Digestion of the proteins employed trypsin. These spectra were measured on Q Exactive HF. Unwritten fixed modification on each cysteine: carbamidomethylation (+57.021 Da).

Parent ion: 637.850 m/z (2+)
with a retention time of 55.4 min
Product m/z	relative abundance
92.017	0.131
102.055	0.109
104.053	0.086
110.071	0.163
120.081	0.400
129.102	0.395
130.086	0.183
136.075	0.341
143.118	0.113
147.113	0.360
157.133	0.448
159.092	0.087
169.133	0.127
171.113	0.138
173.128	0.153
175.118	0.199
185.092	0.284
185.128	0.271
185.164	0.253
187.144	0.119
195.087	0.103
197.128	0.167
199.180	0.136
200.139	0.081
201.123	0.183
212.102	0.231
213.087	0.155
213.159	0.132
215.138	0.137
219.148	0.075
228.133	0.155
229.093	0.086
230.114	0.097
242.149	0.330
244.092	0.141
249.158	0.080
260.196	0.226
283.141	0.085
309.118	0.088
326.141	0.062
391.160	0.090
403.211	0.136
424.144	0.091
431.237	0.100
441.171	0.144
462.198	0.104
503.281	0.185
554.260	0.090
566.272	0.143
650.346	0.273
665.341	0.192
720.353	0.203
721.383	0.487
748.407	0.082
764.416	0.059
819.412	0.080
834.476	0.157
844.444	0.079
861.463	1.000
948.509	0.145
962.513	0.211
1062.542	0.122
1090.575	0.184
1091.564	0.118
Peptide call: ALGATPVVYPMR
Confidence: confident
Other possibilities: nothing close
Calculated monoisotopic mass: 1273.6853 Da; Bond coverage: 9 of 11; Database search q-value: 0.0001; Measured neutral mass: 1273.685 Da; Residues the ladder does not order: A1-L2, P10-M11
Annotated peaks:
104.05  immonium M
136.08  immonium Y
157.13  a2
175.12  y1
185.13  b2
212.10  GAT-H2O internal
230.11  GAT internal
242.15  b3
403.21  y3
431.24  y7++
566.27  y4
665.34  y5
764.42  y6
844.44  y7-NH3
861.46  y7
962.51  y8
1090.58  y10
Probably co-isolated: DPNNLAFNEIK/2 at m/z 637.82, with y1 147.11, b2 213.09, y2 260.20, b4 441.17, y4 503.28, b5 554.26, y5 650.35, y6 721.38, y7 834.48, y8 948.51